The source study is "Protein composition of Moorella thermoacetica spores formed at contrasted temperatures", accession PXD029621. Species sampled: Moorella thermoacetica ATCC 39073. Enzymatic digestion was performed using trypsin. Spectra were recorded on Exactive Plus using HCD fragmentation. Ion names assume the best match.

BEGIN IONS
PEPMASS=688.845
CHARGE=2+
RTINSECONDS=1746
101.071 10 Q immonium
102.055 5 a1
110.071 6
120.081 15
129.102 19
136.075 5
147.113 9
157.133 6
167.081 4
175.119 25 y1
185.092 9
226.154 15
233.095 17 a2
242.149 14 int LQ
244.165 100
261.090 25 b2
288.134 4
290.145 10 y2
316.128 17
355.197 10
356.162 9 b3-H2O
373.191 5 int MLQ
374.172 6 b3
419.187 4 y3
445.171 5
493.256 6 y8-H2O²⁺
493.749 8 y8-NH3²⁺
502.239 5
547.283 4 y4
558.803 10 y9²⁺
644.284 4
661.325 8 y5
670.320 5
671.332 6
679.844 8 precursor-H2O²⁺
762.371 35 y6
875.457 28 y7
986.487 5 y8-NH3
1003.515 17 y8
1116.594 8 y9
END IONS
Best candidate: EMLQITNKEDR
Confidence: very strong, 99%
Other contenders: none
Formula: C56H97N17O21S | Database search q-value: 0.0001 | Stretches of unproven order: E1-M2